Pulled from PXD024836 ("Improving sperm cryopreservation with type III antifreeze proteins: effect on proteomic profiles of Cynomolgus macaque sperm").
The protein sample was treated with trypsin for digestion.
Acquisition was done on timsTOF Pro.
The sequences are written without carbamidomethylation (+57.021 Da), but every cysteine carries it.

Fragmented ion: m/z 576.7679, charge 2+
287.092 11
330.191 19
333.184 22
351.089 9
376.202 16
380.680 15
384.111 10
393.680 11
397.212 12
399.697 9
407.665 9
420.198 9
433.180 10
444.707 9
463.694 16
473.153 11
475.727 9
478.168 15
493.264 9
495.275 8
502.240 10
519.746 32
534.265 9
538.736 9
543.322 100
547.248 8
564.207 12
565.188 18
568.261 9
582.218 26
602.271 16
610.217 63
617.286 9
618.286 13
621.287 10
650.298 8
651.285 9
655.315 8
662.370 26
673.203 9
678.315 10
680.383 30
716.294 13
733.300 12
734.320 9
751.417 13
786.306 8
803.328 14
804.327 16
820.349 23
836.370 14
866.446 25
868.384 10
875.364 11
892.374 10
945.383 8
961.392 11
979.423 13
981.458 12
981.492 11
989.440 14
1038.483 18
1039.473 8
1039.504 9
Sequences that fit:
#1 NGDDAHPLWK [near certain, 99%]
Mods: none
Calculated mass: 1151.5360 Da
Error: -12.8 ppm
Cleavages seen: 7 of 9
Precursor neutral mass: 1151.521 Da
Order not shown by the fragments: P7-L8, W9-K10
Assignments:
- b(3), 287.092
- y(2), 333.184
- b(4)-H2O, 384.111
- b(5), 473.153
- y(9)^2+, 519.746
- y(4), 543.322
- prec-NH3^2+, 568.261
- a(6), 582.218
- b(6), 610.217
- y(5), 680.383
- y(6), 751.417
- b(8)-NH3, 803.328
- b(8), 820.349
- y(7), 866.446
- y(8), 981.492
- y(9), 1038.483